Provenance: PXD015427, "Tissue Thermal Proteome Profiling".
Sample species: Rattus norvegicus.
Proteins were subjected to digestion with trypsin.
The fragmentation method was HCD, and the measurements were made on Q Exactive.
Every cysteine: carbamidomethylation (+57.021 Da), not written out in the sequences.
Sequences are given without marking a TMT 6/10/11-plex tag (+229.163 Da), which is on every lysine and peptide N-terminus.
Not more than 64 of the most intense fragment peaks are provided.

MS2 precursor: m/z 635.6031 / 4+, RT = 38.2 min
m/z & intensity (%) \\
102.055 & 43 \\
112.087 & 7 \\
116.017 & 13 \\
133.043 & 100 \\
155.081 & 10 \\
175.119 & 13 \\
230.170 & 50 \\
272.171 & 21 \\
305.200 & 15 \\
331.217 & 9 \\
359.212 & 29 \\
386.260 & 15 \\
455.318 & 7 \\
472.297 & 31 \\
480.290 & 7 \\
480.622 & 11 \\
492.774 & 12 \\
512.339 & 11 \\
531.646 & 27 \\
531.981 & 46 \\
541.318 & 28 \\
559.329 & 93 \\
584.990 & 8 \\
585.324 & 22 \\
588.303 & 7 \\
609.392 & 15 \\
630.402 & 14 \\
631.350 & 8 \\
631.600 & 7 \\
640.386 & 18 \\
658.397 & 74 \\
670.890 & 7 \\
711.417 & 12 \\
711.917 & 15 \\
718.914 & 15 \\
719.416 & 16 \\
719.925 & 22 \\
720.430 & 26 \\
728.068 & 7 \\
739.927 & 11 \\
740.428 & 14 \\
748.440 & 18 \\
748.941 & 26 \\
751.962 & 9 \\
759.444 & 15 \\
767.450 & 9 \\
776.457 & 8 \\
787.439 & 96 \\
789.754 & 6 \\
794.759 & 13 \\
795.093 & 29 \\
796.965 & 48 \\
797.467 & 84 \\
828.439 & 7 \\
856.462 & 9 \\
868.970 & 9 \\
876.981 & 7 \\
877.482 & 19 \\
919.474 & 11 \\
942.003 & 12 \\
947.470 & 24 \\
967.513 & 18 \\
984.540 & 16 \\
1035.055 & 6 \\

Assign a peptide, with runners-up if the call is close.
  ELSVECPGPKPSLVCRPR: 0.99

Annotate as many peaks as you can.
102.055 imm E, 112.087 imm R-NH3, 133.043 imm C(cam), 155.081 internal PG, 175.119 y1, 230.170 cleaved tag, 272.171 y2, 331.217 a1, 359.212 b1, 455.318 internal PK, 472.297 b2, 480.290 y10+++, 480.622 y10+++ 13C, 492.774 y8++, 512.339 internal GPK, 531.646 y12+++, 531.981 y12+++ 13C, 541.318 b3-H2O, 559.329 b3, 584.990 y13+++, 588.303 y4, 609.392 internal PGPK, 630.402 a4, 631.350 p-NH3++++, 631.600 p-NH3++++ 13C, 640.386 b4-H2O, 658.397 b4, 711.417 y10-NH3++, 711.917 y10-NH3++ 13C, 719.925 y10++, 720.430 y10++ 13C, 739.927 y11-NH3++, 740.428 y11-NH3++ 13C, 748.440 y11++, 748.941 y11++ 13C, 759.444 a5, 787.439 b5, 796.965 y12++, 797.467 y12++ 13C, 876.981 y13++, 919.474 a6, 947.470 b6, 967.513 y8-NH3, 984.540 y8

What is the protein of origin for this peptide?
Immunoglobulin heavy constant epsilon (ENSRNOG00000063638, A0A8I5ZMX9), residues 100 to 117; it is shared, with other genes numbering 2.